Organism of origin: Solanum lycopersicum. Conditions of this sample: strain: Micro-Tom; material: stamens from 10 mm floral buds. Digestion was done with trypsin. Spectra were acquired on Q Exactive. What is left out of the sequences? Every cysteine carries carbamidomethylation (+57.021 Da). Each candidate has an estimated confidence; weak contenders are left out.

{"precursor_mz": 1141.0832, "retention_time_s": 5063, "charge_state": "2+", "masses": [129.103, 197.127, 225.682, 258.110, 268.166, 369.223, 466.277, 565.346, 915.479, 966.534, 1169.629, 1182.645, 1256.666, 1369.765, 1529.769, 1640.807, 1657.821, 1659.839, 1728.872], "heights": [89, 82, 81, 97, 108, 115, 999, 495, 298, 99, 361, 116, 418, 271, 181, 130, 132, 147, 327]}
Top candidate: VGEAPVAQCISGFTALDVPPPR (probable, 90%)
Modified residues: only the fixed ones
Calculated monoisotopic mass: 2280.1573 Da
Precursor error: -2.4 ppm
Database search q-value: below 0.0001
Neutral mass: 2280.152 Da
Stretches of unproven order: V1-V6, G12-D17, P20-R22
Assigned peaks:
a2 129.103
internal PV 197.127
internal GEA 258.110
internal APV 268.166
y3 369.223
y4 466.277
y5 565.346
y11 1169.629
y12 1256.666
y13 1369.765
y14 1529.769
y15-NH3 1640.807
y15 1657.821
y16 1728.872